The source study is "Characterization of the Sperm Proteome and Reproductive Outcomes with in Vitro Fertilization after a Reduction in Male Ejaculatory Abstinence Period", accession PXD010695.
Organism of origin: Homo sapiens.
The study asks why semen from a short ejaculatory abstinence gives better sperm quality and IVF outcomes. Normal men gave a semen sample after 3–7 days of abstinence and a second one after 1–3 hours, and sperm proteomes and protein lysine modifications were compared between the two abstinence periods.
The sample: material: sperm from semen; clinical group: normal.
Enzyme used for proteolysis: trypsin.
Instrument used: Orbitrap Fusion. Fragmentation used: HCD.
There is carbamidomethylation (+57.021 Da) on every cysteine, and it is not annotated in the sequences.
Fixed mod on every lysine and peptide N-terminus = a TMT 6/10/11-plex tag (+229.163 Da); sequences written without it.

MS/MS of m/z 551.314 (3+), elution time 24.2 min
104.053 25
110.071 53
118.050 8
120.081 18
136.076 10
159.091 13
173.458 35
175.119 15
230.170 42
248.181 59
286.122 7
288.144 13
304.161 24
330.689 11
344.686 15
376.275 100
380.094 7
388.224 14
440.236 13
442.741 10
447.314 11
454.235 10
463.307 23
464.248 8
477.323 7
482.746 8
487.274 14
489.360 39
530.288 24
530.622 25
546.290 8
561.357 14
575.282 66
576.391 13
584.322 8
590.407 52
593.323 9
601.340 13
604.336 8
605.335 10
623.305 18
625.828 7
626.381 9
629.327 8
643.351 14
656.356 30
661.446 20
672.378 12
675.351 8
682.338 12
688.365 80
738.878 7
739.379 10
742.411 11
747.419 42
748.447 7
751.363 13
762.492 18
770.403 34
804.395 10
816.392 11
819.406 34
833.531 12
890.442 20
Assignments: {"y1": 376.275, "b4": 688.365, "b3": 575.282, "y3": 590.407, "intact tag": 230.170, "y2": 489.360, "b5": 819.406, "M immonium": 104.053, "b6": 890.442, "y4": 661.446, "y5": 762.492, "y6": 833.531}
Plausible peptides: {"GCQLMATATLK": "99%"}
Formula: C65[13C]8H128N16[15N]2O20S2; Matched intensity: 39%; Protein match: Serine/threonine-protein kinase MRCK beta (CDC42BPB, Q9Y5S2); Taxon: Homo sapiens; Precursor neutral mass: 1650.920 Da; Residues whose order the peaks leave open: G1-Q3